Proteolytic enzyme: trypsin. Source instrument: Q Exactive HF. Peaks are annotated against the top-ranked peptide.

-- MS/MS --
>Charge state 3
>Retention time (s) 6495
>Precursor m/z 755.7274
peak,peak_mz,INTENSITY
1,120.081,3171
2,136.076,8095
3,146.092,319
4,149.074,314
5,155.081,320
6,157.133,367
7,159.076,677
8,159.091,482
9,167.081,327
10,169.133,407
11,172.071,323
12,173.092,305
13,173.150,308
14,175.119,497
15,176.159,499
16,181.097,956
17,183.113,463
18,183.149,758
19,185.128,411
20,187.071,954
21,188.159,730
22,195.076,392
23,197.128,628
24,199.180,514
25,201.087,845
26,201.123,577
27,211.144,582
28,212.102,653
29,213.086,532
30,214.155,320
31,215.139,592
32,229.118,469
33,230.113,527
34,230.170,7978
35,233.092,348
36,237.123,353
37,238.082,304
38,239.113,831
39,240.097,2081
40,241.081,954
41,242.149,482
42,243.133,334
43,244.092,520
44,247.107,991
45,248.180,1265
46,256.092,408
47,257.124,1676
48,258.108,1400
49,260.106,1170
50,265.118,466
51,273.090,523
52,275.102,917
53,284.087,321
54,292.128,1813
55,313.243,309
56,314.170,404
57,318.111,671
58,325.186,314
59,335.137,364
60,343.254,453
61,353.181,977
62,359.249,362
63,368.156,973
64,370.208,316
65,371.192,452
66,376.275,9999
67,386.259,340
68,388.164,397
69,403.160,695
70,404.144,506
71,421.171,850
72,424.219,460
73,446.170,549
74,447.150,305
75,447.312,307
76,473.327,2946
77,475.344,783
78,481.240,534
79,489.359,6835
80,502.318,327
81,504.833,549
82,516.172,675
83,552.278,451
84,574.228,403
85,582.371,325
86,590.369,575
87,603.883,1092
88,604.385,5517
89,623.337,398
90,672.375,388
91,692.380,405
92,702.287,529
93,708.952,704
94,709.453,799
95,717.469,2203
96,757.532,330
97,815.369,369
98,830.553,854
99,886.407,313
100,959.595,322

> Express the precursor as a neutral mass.
2264.160 Da; that is (m/z − 1.00728) times 3.

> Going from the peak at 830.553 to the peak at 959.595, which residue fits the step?
Observed difference: 129.042. Matching residue: glutamate (E). Residue mass: 129.043.

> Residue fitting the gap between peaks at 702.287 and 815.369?
Observed difference: 113.082. Matching residue: leucine or isoleucine (L/I). Residue mass: 113.084.

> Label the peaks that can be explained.
376.275 y1 +K(+229.16)
489.359 y2 +I
604.385 y3 +D
717.469 y4 +L
830.553 y5 +L
959.595 y6 +E
187.071 b2 +DA
318.111 b3 +M
446.170 b4 +Q
574.228 b5 +Q
702.287 b6 +Q
815.369 b7 +L
886.407 b8 +A
359.249 y1-NH3
159.076 a2
314.170 int. LAE
353.181 int. QEL-H2O
370.208 int. QQL
371.192 int. QEL
388.164 int. MQQ
403.160 int. EYQ-H2O
421.171 int. EYQ
136.076 Imm-Y
230.170 intact tag

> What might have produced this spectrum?
DAMQQQLAEYQELLDIK(+229.16) 0.99